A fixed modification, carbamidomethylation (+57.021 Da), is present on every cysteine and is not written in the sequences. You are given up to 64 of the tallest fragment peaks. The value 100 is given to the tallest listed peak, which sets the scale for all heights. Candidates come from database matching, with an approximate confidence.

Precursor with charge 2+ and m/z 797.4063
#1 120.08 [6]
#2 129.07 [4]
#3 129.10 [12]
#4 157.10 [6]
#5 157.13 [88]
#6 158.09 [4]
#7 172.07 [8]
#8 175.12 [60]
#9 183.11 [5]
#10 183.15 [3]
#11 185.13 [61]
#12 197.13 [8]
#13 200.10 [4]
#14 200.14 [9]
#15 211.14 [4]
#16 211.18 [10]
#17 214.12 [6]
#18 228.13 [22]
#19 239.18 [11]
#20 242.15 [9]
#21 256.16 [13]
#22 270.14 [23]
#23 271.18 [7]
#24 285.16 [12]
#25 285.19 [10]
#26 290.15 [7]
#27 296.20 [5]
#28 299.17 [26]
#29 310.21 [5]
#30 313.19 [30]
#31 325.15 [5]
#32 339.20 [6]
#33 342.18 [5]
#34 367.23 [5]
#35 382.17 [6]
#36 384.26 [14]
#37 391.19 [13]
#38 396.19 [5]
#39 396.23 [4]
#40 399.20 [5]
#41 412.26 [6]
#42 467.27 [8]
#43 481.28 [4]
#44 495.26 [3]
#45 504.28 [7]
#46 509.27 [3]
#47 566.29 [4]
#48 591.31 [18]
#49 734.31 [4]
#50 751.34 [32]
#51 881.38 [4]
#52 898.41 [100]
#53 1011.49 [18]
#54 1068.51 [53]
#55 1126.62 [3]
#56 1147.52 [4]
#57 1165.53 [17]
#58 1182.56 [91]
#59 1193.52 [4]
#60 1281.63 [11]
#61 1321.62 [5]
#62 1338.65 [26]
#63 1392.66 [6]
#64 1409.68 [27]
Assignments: 175.12 = y1 | 290.15 = y2 | 391.19 = y3 | 504.28 = y4 | 591.31 = y5 | 751.34 = y6 | 898.41 = y7 | 1011.49 = y8 | 1068.51 = y9 | 1182.56 = y10 | 1281.63 = y11 | 1338.65 = y12 | 1409.68 = y13 | 185.13 = b2 | 256.16 = b3 | 313.19 = b4 | 412.26 = b5 | 158.09 = y1-NH3 | 734.31 = y6-NH3 | 881.38 = y7-NH3 | 1165.53 = y10-NH3 | 1321.62 = y12-NH3 | 1392.66 = y13-NH3 | 509.27 = b6-NH3 | 566.29 = b7-NH3 | 157.13 = a2 | 285.19 = a4 | 384.26 = a5 | 129.07 = internal-AG | 129.10 = internal-GV-CO | 157.10 = internal-GV | 172.07 = internal-NG | 214.12 = internal-VN | 228.13 = internal-AGV | 242.15 = internal-IAG | 285.16 = internal-NGI | 342.18 = internal-AGVN | 120.08 = F immonium
Candidates: {"AIAGVNGIFCSLTDR": 0.99}
PTMs: only the fixed ones; Calculated mass: 1592.7981 Da; Error: -0.0 ppm; Explained intensity: 82%; Cleavages seen: 13 of 14; Measured neutral mass: 1592.798 Da; Order not shown by the fragments: A1-I2

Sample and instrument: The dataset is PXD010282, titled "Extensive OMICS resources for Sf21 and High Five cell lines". The study covers Spodoptera frugiperda and Trichoplusia ni. The peptides come from proteins digested with trypsin. Peaks come from MaxQuant's processed lists, in which most multiply charged fragments are given as 1+.